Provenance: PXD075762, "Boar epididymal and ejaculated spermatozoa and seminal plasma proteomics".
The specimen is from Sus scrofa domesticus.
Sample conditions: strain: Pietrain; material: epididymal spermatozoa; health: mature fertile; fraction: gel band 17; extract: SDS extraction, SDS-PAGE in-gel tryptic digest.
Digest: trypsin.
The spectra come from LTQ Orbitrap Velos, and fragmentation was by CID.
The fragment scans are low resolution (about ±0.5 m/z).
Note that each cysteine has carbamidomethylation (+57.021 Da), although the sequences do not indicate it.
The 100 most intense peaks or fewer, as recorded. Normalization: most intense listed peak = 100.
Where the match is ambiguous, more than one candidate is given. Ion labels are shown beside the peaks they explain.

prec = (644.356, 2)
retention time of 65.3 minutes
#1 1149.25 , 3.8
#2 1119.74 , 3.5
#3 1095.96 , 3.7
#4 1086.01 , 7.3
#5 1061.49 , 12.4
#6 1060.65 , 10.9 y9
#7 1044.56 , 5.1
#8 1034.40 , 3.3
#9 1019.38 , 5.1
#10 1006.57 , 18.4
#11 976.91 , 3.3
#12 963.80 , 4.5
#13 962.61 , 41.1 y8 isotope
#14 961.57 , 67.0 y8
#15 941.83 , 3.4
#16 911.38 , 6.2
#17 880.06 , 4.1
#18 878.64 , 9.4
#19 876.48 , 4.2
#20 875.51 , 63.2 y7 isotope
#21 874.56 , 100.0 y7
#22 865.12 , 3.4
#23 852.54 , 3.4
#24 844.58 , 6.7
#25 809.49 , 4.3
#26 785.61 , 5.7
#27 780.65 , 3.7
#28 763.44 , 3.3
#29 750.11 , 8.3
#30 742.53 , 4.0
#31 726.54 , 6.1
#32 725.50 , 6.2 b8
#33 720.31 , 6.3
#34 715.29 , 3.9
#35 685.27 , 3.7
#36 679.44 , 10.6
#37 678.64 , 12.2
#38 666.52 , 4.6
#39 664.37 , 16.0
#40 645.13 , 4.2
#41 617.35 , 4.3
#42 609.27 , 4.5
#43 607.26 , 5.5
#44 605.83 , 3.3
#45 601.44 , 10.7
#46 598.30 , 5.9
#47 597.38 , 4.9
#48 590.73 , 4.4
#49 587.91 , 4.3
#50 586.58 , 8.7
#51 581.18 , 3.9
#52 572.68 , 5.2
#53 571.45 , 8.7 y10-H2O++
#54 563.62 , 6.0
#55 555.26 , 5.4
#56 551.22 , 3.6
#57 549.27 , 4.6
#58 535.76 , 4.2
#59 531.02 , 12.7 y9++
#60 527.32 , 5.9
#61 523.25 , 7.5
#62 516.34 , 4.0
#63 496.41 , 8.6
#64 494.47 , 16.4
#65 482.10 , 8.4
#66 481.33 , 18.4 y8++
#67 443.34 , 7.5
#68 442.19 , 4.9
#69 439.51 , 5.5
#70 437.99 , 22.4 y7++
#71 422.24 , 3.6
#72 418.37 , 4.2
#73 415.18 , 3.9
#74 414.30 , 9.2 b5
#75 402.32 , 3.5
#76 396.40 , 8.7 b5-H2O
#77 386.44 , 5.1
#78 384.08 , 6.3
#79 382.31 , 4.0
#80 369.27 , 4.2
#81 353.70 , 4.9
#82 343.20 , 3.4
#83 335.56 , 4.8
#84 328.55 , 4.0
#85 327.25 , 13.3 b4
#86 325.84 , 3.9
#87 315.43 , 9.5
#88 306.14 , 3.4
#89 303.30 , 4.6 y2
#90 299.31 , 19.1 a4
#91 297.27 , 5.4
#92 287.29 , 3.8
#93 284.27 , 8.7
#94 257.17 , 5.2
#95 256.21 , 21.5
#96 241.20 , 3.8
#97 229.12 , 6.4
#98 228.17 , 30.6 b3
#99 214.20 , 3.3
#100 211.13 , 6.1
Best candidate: AGVVSPVDFLQR [99%]
Mods: none | Monoisotopic mass: 1286.6983 Da | Backbone bonds with an ion: 5 of 11 | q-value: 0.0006 | Residues the ladder does not order: A1-V3, P6-D8, F9-L10, Q11-R12